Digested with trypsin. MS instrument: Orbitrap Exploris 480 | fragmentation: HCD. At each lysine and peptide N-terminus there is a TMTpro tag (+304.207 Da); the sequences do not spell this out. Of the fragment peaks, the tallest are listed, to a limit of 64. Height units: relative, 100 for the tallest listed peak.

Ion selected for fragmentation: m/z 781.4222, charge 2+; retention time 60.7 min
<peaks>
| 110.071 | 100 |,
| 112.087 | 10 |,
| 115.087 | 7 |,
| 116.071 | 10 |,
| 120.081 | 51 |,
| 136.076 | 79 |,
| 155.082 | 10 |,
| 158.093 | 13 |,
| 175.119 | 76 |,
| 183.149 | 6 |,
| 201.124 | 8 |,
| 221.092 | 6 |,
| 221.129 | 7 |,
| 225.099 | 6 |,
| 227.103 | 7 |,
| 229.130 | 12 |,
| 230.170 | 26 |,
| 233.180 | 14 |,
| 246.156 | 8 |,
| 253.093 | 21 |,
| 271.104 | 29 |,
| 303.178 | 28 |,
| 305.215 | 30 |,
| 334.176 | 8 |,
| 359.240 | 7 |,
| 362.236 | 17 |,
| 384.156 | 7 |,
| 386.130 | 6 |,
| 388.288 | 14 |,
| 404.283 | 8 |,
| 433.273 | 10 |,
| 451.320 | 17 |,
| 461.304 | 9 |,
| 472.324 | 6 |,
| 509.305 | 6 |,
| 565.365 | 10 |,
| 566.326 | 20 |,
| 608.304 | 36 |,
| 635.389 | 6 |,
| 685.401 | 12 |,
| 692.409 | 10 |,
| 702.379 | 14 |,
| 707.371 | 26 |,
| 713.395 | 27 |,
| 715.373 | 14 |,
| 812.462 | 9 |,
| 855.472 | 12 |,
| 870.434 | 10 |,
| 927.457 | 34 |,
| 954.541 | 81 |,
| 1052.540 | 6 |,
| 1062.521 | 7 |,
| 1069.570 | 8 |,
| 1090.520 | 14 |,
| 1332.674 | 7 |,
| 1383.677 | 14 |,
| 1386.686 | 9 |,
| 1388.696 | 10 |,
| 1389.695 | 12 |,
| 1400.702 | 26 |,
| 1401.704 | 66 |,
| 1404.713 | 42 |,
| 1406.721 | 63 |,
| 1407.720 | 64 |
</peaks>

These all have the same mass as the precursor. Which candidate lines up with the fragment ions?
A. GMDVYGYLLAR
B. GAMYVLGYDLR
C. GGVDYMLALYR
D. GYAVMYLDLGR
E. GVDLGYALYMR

A fits best. b and y ions matched in the spectrum: 15 for A, 3 for B, 4 for C, 2 for D and 3 for E.

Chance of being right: 99%
Explained peaks:
m/z 112.087: immonium R-NH3
m/z 136.076: immonium Y
m/z 158.093: y1-NH3
m/z 175.119: y1
m/z 229.130: y2-NH3
m/z 246.156: y2
m/z 305.215: intact tag
m/z 334.176: internal GYL
m/z 359.240: y3
m/z 362.236: b1
m/z 384.156: internal YGY
m/z 472.324: y4
m/z 608.304: b3
m/z 635.389: y5
m/z 692.409: y6
m/z 707.371: b4
m/z 855.472: y7
m/z 870.434: b5
m/z 927.457: b6
m/z 954.541: y8
m/z 1052.540: y9-NH3
m/z 1062.521: a7
m/z 1069.570: y9
m/z 1090.520: b7